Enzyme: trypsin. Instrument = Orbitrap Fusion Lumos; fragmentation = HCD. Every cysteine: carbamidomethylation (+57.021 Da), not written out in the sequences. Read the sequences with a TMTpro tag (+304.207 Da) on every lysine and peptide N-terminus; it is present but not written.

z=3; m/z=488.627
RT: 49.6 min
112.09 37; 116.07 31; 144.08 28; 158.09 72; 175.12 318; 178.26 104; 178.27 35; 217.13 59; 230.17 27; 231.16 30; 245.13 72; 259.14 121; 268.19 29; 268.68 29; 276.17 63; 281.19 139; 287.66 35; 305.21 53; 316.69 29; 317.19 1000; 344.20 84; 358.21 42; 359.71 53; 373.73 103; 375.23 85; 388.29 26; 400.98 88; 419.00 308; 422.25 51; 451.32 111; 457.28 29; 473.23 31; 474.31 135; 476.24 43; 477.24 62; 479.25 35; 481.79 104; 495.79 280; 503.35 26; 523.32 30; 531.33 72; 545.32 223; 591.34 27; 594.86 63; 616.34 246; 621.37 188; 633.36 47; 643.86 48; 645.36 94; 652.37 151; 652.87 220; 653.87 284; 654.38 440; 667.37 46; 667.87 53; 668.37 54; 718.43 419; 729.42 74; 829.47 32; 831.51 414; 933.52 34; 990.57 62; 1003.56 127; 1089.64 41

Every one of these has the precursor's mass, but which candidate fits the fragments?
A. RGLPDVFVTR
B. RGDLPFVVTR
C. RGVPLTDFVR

Selected: B, RGDLPFVVTR.

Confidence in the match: 0.99
Labelled peaks: 175.12 is y1; 276.17 is y2; 375.23 is y3; 474.31 is y4; 621.37 is y5; 718.43 is y6; 359.71 is y6^2; 831.51 is y7; 1003.56 is y9; 231.16 is b1^2; 633.36 is b3; 317.19 is b3^2; 373.73 is b4^2; 422.25 is b5^2; 990.57 is b6; 495.79 is b6^2; 1089.64 is b7; 545.32 is b7^2; 594.86 is b8^2; 158.09 is y1-17; 259.14 is y2-17; 358.21 is y3-17; 457.28 is y4-17; 616.34 is b3-17; 729.42 is b4-17; 217.13 is internal-PF-28; 245.13 is internal-PF; 344.20 is internal-PFV; 112.09 is imm(R-17); 305.21 is whole tag